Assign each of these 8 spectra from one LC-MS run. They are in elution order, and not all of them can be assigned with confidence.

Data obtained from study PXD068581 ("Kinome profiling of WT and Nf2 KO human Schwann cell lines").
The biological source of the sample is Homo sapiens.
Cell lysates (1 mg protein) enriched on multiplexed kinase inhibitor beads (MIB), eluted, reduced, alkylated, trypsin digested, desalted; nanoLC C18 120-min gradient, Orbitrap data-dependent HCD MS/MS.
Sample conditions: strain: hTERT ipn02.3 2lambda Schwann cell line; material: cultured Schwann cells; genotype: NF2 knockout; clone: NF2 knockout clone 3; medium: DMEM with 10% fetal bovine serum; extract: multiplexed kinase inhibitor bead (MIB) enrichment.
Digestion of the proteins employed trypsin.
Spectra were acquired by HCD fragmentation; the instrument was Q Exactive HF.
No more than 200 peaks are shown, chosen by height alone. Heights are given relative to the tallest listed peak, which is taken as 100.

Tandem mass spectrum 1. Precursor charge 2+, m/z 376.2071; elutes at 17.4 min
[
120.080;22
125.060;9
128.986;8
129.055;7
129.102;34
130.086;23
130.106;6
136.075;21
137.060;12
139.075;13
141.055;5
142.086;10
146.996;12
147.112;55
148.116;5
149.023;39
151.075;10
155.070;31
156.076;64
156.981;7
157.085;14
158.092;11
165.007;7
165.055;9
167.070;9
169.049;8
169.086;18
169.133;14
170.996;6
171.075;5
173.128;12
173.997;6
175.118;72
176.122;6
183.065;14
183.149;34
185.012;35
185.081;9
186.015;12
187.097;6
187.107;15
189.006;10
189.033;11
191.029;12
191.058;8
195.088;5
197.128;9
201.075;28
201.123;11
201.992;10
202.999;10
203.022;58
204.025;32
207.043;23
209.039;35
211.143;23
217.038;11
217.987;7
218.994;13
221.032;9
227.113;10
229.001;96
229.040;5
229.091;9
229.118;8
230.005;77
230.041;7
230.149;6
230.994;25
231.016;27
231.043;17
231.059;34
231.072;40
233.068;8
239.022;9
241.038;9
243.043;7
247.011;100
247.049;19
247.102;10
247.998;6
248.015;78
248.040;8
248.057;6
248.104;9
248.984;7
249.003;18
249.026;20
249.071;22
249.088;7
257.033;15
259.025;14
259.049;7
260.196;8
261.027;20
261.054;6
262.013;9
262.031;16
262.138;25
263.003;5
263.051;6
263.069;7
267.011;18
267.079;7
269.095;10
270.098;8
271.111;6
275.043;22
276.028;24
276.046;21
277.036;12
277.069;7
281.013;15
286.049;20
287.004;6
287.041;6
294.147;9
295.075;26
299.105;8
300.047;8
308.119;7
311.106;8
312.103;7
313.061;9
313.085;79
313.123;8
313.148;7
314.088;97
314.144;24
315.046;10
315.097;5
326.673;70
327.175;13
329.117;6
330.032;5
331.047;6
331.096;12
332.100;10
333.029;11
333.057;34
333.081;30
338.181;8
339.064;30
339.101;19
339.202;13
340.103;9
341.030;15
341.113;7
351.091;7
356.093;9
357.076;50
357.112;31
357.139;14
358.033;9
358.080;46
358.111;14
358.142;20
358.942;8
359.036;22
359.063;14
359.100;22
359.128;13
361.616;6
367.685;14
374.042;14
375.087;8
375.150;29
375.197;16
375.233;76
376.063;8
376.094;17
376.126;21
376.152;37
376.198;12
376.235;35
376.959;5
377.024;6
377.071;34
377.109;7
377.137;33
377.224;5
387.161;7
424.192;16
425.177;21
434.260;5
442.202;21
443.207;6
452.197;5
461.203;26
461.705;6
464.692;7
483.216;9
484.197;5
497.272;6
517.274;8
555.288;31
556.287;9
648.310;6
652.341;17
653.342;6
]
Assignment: VPLQSAH
Conf.: probable
Error: -3.7 ppm
Backbone bonds with an ion: 6 of 6
Organism: Homo sapiens
Peptide ends: one end was not made by the enzyme
Peak labels: {"156.076": "y1", "169.133": "a2", "197.128": "b2", "227.113": "y2", "314.144": "y3", "326.673": "y6++", "327.175": "y6++ isotope", "424.192": "y4-H2O", "425.177": "y4-NH3", "442.202": "y4", "443.207": "y4 isotope", "555.288": "y5", "556.287": "y5 isotope", "652.341": "y6", "653.342": "y6 isotope"}

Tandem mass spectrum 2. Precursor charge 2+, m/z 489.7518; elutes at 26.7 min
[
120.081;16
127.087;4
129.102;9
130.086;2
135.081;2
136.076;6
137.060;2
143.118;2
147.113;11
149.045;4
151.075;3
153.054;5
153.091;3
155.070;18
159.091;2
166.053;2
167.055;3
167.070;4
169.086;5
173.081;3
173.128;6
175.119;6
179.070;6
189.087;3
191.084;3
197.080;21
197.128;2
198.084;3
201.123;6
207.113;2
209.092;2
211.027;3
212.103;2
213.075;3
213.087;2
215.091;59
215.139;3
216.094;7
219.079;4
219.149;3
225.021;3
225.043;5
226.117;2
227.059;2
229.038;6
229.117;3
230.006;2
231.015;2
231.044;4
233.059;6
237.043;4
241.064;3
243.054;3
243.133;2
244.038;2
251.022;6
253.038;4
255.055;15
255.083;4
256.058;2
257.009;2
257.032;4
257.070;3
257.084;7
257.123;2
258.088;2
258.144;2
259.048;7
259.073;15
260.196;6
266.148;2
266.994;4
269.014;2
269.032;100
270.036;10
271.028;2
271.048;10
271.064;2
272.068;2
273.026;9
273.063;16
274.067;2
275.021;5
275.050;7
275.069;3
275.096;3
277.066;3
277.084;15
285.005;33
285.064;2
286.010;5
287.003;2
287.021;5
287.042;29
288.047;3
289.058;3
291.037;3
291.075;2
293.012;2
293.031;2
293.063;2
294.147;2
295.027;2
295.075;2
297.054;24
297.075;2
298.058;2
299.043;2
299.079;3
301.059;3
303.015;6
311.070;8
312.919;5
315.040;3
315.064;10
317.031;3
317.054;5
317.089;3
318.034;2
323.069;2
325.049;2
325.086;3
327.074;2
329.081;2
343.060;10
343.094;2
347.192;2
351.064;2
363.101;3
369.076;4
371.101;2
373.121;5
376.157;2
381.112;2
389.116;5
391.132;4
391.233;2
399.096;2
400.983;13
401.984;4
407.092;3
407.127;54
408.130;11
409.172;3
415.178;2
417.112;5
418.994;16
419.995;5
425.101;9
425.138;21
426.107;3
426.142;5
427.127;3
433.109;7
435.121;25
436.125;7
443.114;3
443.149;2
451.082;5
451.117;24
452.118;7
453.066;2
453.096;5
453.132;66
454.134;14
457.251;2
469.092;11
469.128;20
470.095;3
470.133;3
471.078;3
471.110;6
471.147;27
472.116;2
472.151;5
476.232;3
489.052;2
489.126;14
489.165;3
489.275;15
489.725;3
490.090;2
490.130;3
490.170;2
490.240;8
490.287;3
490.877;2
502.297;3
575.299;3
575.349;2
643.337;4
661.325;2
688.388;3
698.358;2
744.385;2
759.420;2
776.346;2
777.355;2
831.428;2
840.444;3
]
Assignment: no confident match

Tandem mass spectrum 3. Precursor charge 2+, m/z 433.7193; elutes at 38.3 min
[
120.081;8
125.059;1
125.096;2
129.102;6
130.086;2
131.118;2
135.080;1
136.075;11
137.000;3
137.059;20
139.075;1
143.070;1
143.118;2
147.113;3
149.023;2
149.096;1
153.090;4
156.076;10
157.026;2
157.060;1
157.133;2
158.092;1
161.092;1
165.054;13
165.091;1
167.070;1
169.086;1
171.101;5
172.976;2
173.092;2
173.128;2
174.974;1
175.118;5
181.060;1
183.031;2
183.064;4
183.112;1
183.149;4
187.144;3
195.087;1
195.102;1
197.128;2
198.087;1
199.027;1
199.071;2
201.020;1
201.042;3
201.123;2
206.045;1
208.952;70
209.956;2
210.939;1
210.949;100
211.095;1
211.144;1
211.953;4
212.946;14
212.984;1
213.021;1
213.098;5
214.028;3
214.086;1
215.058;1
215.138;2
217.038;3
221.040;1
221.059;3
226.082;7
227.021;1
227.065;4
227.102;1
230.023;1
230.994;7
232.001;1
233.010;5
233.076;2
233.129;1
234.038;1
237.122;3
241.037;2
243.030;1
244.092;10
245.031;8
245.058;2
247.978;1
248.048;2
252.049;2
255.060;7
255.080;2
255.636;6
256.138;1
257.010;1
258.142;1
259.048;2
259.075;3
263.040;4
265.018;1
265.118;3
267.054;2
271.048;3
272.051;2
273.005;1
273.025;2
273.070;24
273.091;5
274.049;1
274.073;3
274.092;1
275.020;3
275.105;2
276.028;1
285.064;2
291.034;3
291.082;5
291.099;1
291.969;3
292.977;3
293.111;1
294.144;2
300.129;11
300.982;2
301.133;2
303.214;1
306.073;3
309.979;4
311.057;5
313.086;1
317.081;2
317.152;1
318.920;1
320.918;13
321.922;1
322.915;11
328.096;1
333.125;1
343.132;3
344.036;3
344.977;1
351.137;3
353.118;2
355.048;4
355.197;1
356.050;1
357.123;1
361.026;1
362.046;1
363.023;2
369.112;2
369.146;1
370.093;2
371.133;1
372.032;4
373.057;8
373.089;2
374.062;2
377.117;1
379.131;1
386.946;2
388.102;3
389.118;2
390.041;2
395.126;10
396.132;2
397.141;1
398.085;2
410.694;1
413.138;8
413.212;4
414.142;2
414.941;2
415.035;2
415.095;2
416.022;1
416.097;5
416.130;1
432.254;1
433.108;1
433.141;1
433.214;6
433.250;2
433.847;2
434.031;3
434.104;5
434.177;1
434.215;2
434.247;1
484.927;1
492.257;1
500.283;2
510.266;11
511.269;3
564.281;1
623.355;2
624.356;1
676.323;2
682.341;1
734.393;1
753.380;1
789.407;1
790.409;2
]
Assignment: ENLPISGH
Conf.: probable
Error: -6.1 ppm
Backbone bonds with an ion: 6 of 7
Organism: Homo sapiens
Peptide ends: one end was not made by the enzyme
Peak labels: {"156.076": "y1", "195.087": "y2-H2O", "213.098": "y2", "226.082": "b2-H2O", "227.065": "b2-NH3", "244.092": "b2", "255.636": "y5++", "256.138": "y5++ isotope", "300.129": "y3", "301.133": "y3 isotope", "413.212": "y4", "492.257": "y5-H2O", "510.266": "y5", "511.269": "y5 isotope", "623.355": "y6", "624.356": "y6 isotope"}

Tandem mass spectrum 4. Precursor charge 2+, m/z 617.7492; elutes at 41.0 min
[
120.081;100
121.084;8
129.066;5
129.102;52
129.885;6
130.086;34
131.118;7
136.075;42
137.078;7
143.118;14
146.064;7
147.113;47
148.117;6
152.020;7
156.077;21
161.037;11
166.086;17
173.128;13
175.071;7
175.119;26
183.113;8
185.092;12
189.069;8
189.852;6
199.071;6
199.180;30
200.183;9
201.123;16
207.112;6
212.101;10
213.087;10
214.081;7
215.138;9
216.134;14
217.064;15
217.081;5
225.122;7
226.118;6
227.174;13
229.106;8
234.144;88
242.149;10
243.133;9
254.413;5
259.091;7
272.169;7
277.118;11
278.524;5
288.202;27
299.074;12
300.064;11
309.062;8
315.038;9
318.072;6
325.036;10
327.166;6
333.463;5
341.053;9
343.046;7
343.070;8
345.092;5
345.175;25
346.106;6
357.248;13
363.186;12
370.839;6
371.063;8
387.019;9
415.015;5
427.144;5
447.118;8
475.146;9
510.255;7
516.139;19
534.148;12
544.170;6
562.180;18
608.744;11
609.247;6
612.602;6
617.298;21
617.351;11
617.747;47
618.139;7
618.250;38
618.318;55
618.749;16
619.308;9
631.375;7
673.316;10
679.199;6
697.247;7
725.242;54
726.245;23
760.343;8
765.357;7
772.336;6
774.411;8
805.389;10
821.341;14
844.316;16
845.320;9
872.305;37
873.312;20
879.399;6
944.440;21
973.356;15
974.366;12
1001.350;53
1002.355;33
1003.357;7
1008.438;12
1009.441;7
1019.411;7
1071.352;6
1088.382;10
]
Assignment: M[Oxidation]S[Dehydrated]EESYFESK
Conf.: uncertain
Competing matches: M[Oxidation]SEE[Dehydrated]SYFESK (outside chance); M[Oxidation]SE[Dehydrated]ESYFESK (outside chance)
Organism: Homo sapiens
Peak labels (first sequence): {"120.081": "imm F", "121.084": "imm F isotope", "129.102": "y1-H2O", "130.086": "y1-NH3", "136.075": "imm Y", "137.078": "imm Y isotope", "147.113": "y1", "148.117": "y1 isotope", "189.069": "a2", "199.071": "int. S[Dehydrated]E", "216.134": "y2-H2O", "217.064": "b2", "217.081": "int. ES", "234.144": "y2", "259.091": "int. EE", "277.118": "int. FE", "345.175": "y3-H2O", "346.106": "b3", "363.186": "y3", "475.146": "b4", "510.255": "y4", "544.170": "b5-H2O", "562.180": "b5", "608.744": "parent-H2O++", "609.247": "parent-H2O++ isotope", "617.747": "parent++", "618.250": "parent++ isotope", "618.749": "parent++ 2nd isotope", "673.316": "y5", "697.247": "a6", "725.242": "b6", "726.245": "b6 isotope", "760.343": "y6", "844.316": "a7", "845.320": "a7 isotope", "872.305": "b7", "873.312": "b7 isotope", "973.356": "a8", "974.366": "a8 isotope", "1001.350": "b8", "1002.355": "b8 isotope", "1003.357": "b8 2nd isotope", "1088.382": "b9"}

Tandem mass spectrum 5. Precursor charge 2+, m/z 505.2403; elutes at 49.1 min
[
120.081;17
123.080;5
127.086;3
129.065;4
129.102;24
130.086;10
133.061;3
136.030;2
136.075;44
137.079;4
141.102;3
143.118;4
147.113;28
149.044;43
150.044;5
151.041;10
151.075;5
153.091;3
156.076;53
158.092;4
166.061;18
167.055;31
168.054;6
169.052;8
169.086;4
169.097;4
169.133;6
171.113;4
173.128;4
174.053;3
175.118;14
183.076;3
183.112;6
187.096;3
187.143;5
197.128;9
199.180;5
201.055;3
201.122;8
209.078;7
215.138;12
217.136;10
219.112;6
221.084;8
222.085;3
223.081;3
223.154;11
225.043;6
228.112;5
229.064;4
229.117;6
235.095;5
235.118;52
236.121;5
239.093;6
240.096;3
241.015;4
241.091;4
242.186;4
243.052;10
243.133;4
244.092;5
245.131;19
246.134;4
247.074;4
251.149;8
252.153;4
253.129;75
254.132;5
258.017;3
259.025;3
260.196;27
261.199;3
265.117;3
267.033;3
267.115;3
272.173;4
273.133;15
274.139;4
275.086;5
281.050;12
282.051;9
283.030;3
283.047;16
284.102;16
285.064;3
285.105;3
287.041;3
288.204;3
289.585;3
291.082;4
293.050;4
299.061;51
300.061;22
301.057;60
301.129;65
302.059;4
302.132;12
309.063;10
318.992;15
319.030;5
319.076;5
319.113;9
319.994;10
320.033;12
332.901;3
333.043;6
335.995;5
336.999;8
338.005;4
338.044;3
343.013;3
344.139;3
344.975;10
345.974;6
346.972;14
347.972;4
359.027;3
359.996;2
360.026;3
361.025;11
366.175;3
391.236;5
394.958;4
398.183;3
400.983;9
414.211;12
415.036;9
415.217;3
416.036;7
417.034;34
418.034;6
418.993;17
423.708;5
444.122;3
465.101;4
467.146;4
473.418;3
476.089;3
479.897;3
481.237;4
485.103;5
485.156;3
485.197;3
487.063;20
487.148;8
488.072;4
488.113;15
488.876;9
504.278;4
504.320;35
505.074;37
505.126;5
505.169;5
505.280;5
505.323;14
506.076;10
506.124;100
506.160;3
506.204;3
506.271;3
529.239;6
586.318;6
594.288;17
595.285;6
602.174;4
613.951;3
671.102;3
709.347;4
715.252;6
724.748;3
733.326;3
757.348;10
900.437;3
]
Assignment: YHIDLDPH
Conf.: secure
Error: -0.4 ppm
Backbone bonds with an ion: 6 of 7
Organism: Homo sapiens
Peptide ends: one end was not made by the enzyme
Peak labels: {"136.075": "imm Y", "137.079": "imm Y isotope", "156.076": "y1", "235.118": "y2-H2O", "236.121": "y2-H2O isotope", "253.129": "y2", "254.132": "y2 isotope", "273.133": "a2", "274.139": "a2 isotope", "301.129": "b2", "302.132": "b2 isotope", "366.175": "int. HID", "414.211": "b3", "415.217": "b3 isotope", "423.708": "y7++", "481.237": "y4", "529.239": "b4", "709.347": "y6", "757.348": "b6"}

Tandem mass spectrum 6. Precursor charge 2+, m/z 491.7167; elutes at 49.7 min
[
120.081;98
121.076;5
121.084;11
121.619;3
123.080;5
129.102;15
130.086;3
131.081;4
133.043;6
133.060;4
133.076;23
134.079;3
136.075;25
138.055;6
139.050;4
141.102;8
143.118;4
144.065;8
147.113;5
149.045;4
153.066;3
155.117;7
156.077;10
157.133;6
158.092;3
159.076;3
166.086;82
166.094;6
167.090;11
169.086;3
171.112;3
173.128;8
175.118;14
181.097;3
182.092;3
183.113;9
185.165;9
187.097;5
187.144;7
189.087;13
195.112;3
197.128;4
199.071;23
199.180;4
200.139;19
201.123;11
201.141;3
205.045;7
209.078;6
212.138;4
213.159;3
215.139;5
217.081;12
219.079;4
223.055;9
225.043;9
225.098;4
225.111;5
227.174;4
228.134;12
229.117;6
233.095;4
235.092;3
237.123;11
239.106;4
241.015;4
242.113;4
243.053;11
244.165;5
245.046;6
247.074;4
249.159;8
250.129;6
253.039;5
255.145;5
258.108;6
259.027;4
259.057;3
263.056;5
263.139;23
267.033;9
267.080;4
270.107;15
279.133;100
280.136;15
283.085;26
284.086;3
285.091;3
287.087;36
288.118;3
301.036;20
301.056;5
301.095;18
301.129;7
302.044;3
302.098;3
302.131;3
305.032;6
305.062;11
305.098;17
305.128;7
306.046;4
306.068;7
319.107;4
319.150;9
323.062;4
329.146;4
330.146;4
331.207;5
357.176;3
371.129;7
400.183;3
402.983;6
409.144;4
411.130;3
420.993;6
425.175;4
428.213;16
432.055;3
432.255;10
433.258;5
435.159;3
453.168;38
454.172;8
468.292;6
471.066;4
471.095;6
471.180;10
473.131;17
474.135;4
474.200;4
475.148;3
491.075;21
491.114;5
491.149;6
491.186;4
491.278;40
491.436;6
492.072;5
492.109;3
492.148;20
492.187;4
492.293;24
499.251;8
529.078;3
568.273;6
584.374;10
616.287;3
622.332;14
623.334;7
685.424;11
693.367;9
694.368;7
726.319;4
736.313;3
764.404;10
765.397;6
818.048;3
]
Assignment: VQEAAC[Carbamidomethyl]SAF
Conf.: favoured
Peak labels: {"120.081": "imm F", "121.084": "imm F isotope", "133.043": "imm C(cam)", "166.086": "y1", "167.090": "y1 isotope", "200.139": "a2", "201.141": "a2 isotope", "228.134": "b2", "237.123": "y2", "301.095": "int. AC[Carbamidomethyl]S-H2O", "302.098": "int. AC[Carbamidomethyl]S-H2O isotope", "319.107": "int. AC[Carbamidomethyl]S", "329.146": "int. QEA", "357.176": "b3", "400.183": "int. QEAA", "428.213": "b4", "499.251": "b5"}

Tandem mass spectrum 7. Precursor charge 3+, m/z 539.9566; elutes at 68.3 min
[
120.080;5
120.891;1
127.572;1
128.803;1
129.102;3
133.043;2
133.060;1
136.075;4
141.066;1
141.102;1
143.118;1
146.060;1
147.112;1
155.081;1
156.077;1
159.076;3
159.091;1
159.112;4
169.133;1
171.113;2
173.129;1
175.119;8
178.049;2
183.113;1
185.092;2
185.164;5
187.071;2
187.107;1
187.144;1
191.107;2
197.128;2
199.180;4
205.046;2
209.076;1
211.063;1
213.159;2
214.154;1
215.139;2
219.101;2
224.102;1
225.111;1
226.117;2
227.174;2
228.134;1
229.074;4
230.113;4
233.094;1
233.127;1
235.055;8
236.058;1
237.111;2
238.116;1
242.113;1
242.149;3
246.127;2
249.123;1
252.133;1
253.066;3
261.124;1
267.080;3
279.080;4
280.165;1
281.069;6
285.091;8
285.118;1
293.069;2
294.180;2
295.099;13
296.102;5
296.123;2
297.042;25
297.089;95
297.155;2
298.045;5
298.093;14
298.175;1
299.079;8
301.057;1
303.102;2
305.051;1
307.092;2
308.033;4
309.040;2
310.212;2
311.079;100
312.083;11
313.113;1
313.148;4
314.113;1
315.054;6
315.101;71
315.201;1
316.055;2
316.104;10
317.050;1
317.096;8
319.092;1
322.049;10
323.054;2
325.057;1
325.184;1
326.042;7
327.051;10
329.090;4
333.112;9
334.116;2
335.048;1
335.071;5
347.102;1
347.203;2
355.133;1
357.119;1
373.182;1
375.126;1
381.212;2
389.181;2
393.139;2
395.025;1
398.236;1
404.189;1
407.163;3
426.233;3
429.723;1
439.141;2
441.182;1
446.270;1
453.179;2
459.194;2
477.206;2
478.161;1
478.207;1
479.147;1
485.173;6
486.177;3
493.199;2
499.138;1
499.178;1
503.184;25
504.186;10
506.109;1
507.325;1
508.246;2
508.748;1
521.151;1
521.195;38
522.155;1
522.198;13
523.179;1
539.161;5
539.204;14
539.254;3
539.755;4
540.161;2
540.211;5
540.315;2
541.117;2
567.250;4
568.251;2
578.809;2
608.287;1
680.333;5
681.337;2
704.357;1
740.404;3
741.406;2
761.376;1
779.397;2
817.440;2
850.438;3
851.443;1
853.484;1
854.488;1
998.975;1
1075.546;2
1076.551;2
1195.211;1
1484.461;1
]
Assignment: LVATSAPQAVLYNDR
Conf.: favoured
Peak labels: {"136.075": "imm Y", "175.119": "y1", "185.164": "a2", "213.159": "b2", "404.189": "y3", "567.250": "y4", "568.251": "y4 isotope", "680.333": "y5", "681.337": "y5 isotope", "779.397": "y6", "850.438": "y7", "851.443": "y7 isotope", "1075.546": "y9", "1076.551": "y9 isotope"}

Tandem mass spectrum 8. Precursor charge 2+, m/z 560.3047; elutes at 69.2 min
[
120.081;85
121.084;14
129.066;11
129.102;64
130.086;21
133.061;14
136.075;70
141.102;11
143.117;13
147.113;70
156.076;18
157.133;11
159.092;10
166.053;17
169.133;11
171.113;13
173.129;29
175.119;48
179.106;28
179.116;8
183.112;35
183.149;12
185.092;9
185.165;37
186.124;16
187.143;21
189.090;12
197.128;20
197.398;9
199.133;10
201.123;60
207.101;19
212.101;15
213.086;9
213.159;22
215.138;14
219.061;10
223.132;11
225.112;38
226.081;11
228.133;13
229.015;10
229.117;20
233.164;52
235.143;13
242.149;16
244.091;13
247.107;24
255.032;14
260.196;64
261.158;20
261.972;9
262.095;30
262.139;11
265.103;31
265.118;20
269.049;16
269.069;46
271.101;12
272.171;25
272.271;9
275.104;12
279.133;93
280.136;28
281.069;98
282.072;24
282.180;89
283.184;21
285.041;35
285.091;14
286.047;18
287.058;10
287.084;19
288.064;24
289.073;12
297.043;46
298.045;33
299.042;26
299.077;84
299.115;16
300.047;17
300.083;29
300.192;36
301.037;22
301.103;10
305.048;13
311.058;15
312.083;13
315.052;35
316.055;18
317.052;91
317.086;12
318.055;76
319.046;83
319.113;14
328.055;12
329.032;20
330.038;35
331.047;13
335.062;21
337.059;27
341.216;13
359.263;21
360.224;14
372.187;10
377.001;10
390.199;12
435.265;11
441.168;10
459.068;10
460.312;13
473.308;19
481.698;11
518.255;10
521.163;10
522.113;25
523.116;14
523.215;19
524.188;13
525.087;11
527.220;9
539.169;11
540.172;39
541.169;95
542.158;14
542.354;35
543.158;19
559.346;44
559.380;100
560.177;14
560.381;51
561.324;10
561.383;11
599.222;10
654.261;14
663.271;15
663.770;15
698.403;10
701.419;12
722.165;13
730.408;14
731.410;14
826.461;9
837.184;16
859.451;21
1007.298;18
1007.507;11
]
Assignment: LFEVLQQDK
Conf.: uncertain
Peak labels: {"120.081": "imm F", "121.084": "imm F isotope", "129.102": "y1-H2O", "130.086": "y1-NH3", "147.113": "y1", "233.164": "a2", "261.158": "b2", "262.139": "y2", "372.187": "b3-H2O", "390.199": "b3", "518.255": "y4", "730.408": "b6", "859.451": "y7"}